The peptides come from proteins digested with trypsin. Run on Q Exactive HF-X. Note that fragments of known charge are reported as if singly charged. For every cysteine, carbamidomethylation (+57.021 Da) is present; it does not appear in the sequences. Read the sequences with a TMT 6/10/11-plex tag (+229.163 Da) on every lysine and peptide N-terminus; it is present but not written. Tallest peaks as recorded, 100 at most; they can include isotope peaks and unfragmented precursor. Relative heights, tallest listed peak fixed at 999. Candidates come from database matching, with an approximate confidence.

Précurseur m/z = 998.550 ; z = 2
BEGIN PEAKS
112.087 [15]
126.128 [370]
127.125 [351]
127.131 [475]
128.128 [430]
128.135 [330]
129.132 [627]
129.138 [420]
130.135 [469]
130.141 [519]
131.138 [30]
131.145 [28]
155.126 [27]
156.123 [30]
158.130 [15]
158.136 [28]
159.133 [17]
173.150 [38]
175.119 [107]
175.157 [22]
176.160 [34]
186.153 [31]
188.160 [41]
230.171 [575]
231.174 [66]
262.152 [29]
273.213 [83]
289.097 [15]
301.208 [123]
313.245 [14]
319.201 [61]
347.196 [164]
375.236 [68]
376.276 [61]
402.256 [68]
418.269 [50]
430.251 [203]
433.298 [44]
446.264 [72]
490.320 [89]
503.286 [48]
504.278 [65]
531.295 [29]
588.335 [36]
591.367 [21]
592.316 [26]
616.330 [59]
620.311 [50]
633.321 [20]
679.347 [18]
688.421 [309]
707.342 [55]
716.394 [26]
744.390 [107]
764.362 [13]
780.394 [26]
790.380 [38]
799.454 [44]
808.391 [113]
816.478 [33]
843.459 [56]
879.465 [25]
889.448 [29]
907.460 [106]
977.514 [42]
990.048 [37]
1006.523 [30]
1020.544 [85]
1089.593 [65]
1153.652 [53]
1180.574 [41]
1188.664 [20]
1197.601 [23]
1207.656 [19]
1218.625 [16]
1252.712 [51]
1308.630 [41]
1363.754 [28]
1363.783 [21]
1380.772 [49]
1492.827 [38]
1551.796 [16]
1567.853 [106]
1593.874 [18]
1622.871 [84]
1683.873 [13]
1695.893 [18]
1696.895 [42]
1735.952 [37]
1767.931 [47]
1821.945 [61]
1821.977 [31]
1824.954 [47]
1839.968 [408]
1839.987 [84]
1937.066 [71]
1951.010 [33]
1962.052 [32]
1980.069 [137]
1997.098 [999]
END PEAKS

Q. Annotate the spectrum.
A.
mz,ion
129.132,reporter ion
230.171,tag ion
130.141,reporter ion
127.131,reporter ion
130.135,reporter ion
128.128,reporter ion
129.138,reporter ion
126.128,reporter ion
127.125,reporter ion
128.135,reporter ion
430.251,b2+
301.208,b1+
175.119,y1+
744.390,b4+
273.213,a1+
402.256,a2+
375.236,y3+
231.174,tag ion 13C
504.278,y4+
616.330,b3+
843.459,b5+
1153.652,y7+
1252.712,y8+
1380.772,y9+
1492.827,b8+
588.335,a3+
1821.977,b11+
1006.523,b6+
131.138,reporter ion
262.152,y2+
131.145,reporter ion
1363.754,y9-NH3+
716.394,a4+
1363.783,b7+
633.321,y5+
1695.893,y11+
112.087,imm. R-NH3

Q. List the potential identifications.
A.
  AEWQVYKEEISR	99%